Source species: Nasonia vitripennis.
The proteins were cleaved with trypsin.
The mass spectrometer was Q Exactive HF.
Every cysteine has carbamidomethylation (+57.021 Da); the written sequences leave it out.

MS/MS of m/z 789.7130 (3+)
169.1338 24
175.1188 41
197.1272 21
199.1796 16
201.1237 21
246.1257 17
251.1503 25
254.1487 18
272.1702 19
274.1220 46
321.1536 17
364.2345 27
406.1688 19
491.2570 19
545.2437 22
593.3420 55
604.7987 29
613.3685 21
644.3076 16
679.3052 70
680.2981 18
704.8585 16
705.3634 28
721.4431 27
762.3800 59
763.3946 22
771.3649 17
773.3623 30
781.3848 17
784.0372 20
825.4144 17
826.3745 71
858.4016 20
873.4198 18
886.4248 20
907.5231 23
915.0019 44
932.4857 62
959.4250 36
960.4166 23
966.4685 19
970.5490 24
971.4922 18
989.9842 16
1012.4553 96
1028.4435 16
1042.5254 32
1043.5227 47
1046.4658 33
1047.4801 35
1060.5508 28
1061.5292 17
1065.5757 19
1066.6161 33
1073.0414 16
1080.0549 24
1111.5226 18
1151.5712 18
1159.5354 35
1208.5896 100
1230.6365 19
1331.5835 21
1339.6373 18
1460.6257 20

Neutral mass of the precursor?
2366.117 Da, obtained as 3 × (m/z − 1.00728).

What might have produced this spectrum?
RMGAEVEADSLGDEWKGYVVR (fairly confident)

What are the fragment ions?
| m/z | ion |
|---|---|
| 175.1188 | y1 |
| 593.3420 | y5 |
| 721.4431 | y6 |
| 907.5231 | y7 |
| 1151.5712 | y9 |
| 1208.5896 | y10 |
| 604.7987 | y10²⁺ |
| 704.8585 | y12²⁺ |
| 762.3800 | y13²⁺ |
| 545.2437 | b5 |
| 644.3076 | b6 |
| 773.3623 | b7 |
| 959.4250 | b9 |
| 1046.4658 | b10 |
| 1159.5354 | b11 |
| 1331.5835 | b13 |
| 1460.6257 | b14 |
| 1047.4801 | b19²⁺ |
| 826.3745 | b8-H2O |
| 1028.4435 | b10-H2O |
| 784.0372 | precursor-NH3³⁺ |
| 705.3634 | y12²⁺ iso1 |

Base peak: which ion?
Peak m/z 1208.5896 -> y10: the last 10 residues (GDEWKGYVVR), charge 1+.

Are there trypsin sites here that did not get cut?
2 in total, after R1 and K16.